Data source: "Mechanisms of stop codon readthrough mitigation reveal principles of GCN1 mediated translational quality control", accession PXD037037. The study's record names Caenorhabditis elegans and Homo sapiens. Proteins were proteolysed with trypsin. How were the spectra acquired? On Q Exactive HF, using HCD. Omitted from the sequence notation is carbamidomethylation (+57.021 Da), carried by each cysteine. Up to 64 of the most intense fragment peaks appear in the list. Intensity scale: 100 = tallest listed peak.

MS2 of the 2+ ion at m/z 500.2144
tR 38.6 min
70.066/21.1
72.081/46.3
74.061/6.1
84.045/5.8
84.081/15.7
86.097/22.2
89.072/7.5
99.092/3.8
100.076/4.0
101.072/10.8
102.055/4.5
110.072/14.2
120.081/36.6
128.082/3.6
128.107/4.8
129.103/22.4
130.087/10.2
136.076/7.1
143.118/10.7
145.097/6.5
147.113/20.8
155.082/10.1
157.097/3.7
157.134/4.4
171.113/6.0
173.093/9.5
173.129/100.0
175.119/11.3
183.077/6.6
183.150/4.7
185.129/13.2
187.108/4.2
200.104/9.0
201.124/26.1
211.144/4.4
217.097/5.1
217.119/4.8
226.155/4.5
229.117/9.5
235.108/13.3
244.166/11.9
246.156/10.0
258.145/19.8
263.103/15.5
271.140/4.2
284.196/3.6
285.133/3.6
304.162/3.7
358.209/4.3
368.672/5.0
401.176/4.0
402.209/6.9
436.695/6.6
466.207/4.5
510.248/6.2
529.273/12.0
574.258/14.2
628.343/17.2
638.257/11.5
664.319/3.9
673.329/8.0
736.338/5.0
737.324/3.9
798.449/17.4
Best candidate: FDVGDGM[+15.9949]SR 95%
PTMs: oxidation on M7; Formula: C40H62N12O16S; Calculated monoisotopic mass: 998.4127 Da; Share of listed intensity explained: 23%; Backbone bonds with an ion: 4 of 8; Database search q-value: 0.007; Species: Caenorhabditis elegans; Residues whose order the peaks leave open: F1-D2, G4-D5, G6-S8
Matched peaks:
- imm. V, 72.081
- imm. F, 120.081
- y1, 175.119
- a2, 235.108
- b2, 263.103
- y4-64, 402.209
- y4, 466.207
- y6-64, 574.258
- y6, 638.257
- y7-64, 673.329
- y7, 737.324
Probably mixed in: TVGIVGNNPK (2+, m/z 499.79): y1 147.113, b2 201.124, y2 244.166, b3 258.145, y3 358.209, y5 529.273, y6 628.343, y8 798.449